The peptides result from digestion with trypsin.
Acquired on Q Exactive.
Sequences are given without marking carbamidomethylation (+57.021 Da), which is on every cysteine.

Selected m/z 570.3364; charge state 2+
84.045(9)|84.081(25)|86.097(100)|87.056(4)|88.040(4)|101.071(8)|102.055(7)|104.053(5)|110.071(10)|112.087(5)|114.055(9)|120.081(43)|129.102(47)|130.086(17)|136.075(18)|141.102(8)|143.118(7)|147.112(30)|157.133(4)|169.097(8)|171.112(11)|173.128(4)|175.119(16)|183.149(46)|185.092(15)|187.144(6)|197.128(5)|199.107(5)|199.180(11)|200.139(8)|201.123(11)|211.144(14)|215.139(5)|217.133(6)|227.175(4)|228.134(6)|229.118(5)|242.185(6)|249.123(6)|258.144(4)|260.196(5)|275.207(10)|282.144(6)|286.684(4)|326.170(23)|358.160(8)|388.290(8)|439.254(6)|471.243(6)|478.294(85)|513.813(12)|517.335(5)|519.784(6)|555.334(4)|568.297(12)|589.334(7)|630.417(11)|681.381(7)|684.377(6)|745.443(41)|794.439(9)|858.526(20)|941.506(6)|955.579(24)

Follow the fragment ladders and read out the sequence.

Precursor (2+) at m/z 570.3364: neutral mass 1138.658 Da.

With water plus a proton (19.018) as the starting point, the y ladder from the C-terminus reads:
y1 147.112: +128.094 = K
y2 275.207: +128.095 = K
y3 388.290: +113.083 = L/I
y4 517.335: +129.045 = E
y5 630.417: +113.082 = L/I
y6 745.443: +115.026 = D
y7 858.526: +113.083 = L/I
y8 955.579: +97.053 = P
Spacing between the final y ion and MH+: 184.09 = possibly P + S (order not shown)

The b ladder begins at 1.007 (a proton) and is read from the N-terminus:
b1 114.055: +113.048 = A with the terminal +42.01
b2 185.092: +71.037 = A
b3 282.144: +97.052 = P

With a calculated mass of 1138.660 Da, (ac)-AAPIDLELKK is the matched peptide. Telling L from I takes more than these masses.

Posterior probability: 99%
Fragment assignments:
ion	m/z
y1	147.112
y2	275.207
y3	388.290
y4	517.335
y5	630.417
y6	745.443
y7	858.526
y8	955.579
y8^2+	478.294
y9^2+	513.813
b1	114.055
b2	185.092
b3	282.144
y1-H2O	129.102
y1-NH3	130.086
int AP-CO	141.102
int AP	169.097
int PI-CO	183.149
int ID-CO	201.123
int PI	211.144
int ID	229.118
int LK	242.185
int PID	326.170
int DLE	358.160
int PIDL	439.254
int IDLE	471.243
int PIDLE	568.297
int PIDLEL	681.381
immonium E-H2O	84.045
immonium K-NH3	84.081
immonium L/I	86.097
immonium D	88.040
immonium E	102.055